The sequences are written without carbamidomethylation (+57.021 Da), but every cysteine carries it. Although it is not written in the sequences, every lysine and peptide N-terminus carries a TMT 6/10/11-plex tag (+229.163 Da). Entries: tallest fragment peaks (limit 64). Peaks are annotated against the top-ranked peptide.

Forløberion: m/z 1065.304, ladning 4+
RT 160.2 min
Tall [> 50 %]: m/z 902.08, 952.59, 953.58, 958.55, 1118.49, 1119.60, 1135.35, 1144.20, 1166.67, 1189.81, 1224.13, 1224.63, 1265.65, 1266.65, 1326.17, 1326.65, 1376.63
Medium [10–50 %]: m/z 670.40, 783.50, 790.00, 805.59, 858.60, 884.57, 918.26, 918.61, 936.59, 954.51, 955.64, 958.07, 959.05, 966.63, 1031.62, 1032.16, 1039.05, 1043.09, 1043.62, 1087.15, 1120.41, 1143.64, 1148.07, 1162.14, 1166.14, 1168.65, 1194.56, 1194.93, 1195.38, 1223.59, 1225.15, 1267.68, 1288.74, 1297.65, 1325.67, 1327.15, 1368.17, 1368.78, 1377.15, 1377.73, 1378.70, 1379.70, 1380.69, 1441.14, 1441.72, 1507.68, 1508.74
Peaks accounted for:
- 1143.64: y16(2+)
- 1224.13: y17(2+) +C
- 1297.65: y18(2+) +F
- 1326.17: y19(2+) +G
- 670.40: b3 +YNY
- 783.50: b4 +I
- 1118.49: b7 +TSF
- 1265.65: b8 +F
- 1378.70: b9 +I
- 1507.68: b10 +E
- 884.57: b5 or y19(3+)
- 1441.14: b23(2+) or y21(2+)
- 1119.60: b7 13C
- 1379.70: b9 13C
- 1508.74: b10 13C
Peptide candidates:
- YNYITSFFIETGFCNSGILSHSLWDVDEKK (probable, 90%)
Calculated mass: 4257.1701 Da; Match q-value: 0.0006; From protein: Lengsin (LGSN, F1MZE0); Position in protein: 361-390; Measured neutral mass: 4257.187 Da; Residues the ladder does not order: Y1-Y3, T5-F7, N15-K30

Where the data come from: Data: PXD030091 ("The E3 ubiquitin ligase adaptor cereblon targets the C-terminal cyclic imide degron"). Organisms in this study: Homo sapiens and Bos taurus. The study maps C-terminal cyclic imide post-translational modifications in proteins and tests whether the E3 ligase adaptor cereblon recognises them as degrons. Proteomes of tissues (red blood cells, bovine lens) and human cell lines were profiled by TMT-labelled quantitative proteomics to see how cereblon regulates these modifications globally. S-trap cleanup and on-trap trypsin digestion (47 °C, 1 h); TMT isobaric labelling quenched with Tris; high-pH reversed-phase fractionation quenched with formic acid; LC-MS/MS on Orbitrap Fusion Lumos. The sample: material: eye lens; extract: tryptic peptides, high-pH reversed-phase fraction; fraction: 4. The proteins underwent trypsin digestion. Acquired on Orbitrap Fusion Lumos with CID. Expect fragment mass errors of up to 0.5 m/z.